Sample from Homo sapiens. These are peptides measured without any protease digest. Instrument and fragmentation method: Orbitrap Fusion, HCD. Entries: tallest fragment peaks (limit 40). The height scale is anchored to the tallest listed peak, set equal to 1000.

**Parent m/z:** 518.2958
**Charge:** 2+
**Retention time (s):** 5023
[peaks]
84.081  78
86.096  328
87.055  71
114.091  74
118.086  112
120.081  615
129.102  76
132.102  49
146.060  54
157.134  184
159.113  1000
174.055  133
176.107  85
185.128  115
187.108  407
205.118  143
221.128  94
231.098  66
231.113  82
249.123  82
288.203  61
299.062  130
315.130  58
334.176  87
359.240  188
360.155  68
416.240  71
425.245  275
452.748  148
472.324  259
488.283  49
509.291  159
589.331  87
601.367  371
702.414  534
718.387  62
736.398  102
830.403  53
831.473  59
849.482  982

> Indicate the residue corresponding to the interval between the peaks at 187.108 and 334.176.
They sit 147.068 apart, and that matches phenylalanine (F) (residue mass 147.068).

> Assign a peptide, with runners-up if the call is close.
SVFTEIARL
Posterior probability: 99%

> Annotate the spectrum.
y1 +L (132.102), y2 +R (288.203), y3 +A (359.240), y4 +I (472.324), y5 +E (601.367), y6 +T (702.414), y7 +F (849.482), y7++ (425.245), b2 +SV (187.108), b3 +F (334.176), b8++ (452.748), y1-H2O (114.091), y7-H2O (831.473), y7-H2O++ (416.240), a2 (159.113), prec-H2O++ (509.291), int. IA-CO (157.134), int. IA (185.128), int. FT-CO (221.128), int. TE (231.098), int. FT-H2O (231.113), int. FT (249.123), immonium L/I (86.096), immonium F (120.081)

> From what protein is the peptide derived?
Protocadherin-16 (DCHS1, Q96JQ0), residues 3178 to 3186.

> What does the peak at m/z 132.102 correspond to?
m/z: 132.102 | Ion: y1 | Description: the last residue (L), charge 1+